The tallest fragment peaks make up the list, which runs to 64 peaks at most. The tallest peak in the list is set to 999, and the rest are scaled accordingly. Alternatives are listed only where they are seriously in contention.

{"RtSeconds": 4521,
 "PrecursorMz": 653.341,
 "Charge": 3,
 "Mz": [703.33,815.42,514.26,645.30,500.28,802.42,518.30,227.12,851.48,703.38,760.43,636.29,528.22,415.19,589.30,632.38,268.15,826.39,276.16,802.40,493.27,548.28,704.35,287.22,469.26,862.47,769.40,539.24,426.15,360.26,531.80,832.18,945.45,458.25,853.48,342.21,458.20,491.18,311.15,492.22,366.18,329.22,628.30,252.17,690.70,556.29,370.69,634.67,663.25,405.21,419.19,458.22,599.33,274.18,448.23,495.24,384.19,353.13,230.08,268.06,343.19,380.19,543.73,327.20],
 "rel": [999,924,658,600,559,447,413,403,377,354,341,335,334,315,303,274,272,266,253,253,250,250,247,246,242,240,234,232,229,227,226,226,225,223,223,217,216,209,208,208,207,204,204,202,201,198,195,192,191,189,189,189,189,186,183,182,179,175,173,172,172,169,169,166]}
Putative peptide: VINDNFVIVEGLMSTVHA [medium]
Matched peaks:
y2 227.12
b3 327.20
y7-H2O++ 370.69
internal-MSTV 419.19
y5 514.26
b5-NH3 539.24
y6 645.30
b6 703.33
b7 802.42
y8 815.42

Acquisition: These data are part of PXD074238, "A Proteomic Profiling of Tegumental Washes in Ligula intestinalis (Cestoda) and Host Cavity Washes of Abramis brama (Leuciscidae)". Sample conditions: extract: PBS wash with protease inhibitors. Proteins were proteolysed with trypsin. Run on timsTOF Pro.